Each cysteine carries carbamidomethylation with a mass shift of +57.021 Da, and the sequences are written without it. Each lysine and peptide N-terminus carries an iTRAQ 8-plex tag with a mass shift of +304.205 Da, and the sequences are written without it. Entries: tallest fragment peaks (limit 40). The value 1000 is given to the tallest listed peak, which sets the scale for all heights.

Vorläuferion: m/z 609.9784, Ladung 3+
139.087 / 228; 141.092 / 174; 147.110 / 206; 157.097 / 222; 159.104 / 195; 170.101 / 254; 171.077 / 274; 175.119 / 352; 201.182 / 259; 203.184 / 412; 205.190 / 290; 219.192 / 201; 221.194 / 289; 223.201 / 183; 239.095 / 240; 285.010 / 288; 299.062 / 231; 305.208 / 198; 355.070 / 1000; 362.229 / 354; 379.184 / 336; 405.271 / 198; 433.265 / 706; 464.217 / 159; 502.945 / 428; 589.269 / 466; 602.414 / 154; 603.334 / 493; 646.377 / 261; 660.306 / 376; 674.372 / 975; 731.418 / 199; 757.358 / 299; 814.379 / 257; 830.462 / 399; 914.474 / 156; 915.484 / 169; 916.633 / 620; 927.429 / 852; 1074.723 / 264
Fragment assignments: 157.097 [internal VG], 171.077 [internal P[+15.9949]G], 175.119 [y1], 362.229 [b1], 379.184 [y8++], 405.271 [a2], 433.265 [b2], 464.217 [y10++], 589.269 [y6], 603.334 [b4], 646.377 [a5], 660.306 [y7], 674.372 [b5], 757.358 [y8], 814.379 [y9], 830.462 [b7], 927.429 [y10]
Assignment: GAP[+15.9949]GAVGAP[+15.9949]GPAGANGDR
Est. probability: 75%
Other candidates: other (25%)
Precursor neutral mass: 1826.913 Da

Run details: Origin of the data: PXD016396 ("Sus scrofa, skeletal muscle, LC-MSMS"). The sample was obtained from Sus scrofa domesticus. Muscle lysed in SDS/urea buffer with PMSF, reduced with TCEP, alkylated with iodoacetamide, trypsin digested, iTRAQ 8-plex labelled, pooled and fractionated; nano-LC-MS/MS on an Orbitrap instrument. Recorded for this sample: run type: fraction series; strain: Duroc x Landrace x Large White crossbred; material: longissimus dorsi skeletal muscle; multiplexed diets: control (1.31% lysine), lysine deficiency (0.83% lysine), lysine rescue, pooled reference; fraction: 8. The peptides result from digestion with trypsin. Acquisition: HCD on Orbitrap Fusion.